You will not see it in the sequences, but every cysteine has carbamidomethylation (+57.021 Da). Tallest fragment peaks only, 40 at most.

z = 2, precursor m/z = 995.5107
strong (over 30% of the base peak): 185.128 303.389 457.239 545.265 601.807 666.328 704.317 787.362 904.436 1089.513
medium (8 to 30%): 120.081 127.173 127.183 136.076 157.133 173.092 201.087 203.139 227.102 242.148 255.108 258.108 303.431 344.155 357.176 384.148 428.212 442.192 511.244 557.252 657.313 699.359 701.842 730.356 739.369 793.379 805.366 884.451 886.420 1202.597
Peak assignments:
203.139 → y2 +AL
357.176 → b4
428.212 → b5 +A
557.252 → b6 +E
704.317 → b7 +F
805.366 → b8 +T
904.436 → b9 +V
1089.513 → b11 +NA
1202.597 → b12 +L
185.128 → y2-H2O
787.362 → b8-H2O
886.420 → b9-H2O
242.148 → internal GAL
258.108 → internal GEA
120.081 → immonium F
Shortlist:
1. VGEAAEFTVNALEAGSGALAL (90%)
Mods: none
Formula: C87H140N22O31
Calculated mass: 1989.0055 Da
Mass error: +0.7 ppm
Intensity explained: 42%
Backbone bonds with an ion: 9 of 20
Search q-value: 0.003
Source protein: Filamin-A (Flna, A0A2B4S6V6)
Location: 2828-2848
Taxon: Stylophora pistillata
Observed mass: 1989.007 Da
Termini: one end was not made by the enzyme
Order taken from the database: V1-A4, N10-A11, E13-L19, A20-L21

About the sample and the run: Enzymatic digestion was performed using trypsin. Spectra were acquired by HCD fragmentation.